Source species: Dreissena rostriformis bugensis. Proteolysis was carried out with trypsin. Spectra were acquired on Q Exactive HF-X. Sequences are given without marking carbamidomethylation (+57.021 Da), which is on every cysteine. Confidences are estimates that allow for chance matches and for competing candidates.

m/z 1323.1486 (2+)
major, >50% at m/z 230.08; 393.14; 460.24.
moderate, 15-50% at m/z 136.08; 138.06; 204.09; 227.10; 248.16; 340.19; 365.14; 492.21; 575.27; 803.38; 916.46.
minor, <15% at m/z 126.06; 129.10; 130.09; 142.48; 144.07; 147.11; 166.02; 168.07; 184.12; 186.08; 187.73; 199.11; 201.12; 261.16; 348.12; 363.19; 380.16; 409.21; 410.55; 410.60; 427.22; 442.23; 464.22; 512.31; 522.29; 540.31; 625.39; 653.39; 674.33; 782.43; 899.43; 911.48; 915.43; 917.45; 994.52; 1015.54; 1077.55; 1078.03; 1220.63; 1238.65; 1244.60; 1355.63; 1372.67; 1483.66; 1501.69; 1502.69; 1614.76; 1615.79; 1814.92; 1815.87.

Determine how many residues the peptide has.
23 amino acid residues.

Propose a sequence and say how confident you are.
  DNYVPEISLLEQNDVIEVDPDTK	99%

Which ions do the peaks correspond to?
129.10 y1-H2O, 130.09 y1-NH3, 136.08 Y immonium, 147.11 y1, 199.11 internal-PE-CO, 201.12 internal-IS, 227.10 internal-PE, 230.08 b2, 248.16 y2, 340.19 internal-PEI, 363.19 y3, 365.14 a3, 393.14 b3, 427.22 internal-PEIS, 442.23 y4-H2O, 460.24 y4, 464.22 a4, 492.21 b4, 540.31 internal-PEISL, 575.27 y5, 653.39 internal-PEISLL, 674.33 y6, 803.38 y7, 899.43 y8-NH3, 916.46 y8, 1015.54 y9, 1077.55 y19²⁺, 1244.60 y11, 1355.63 y12-NH3, 1372.67 y12, 1501.69 y13, 1502.69 y13 M+1, 1614.76 y14, 1814.92 y16

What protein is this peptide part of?
Small ribosomal subunit protein eS17 (DPMN_113043, A0A9D4QQB1, Dreissena polymorpha), residues 82 to 104.

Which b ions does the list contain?
b2, b3 and b4.

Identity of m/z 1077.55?
m/z 1077.55 = y19²⁺; the last 19 residues (PEISLLEQNDVIEVDPDTK), charge 2+.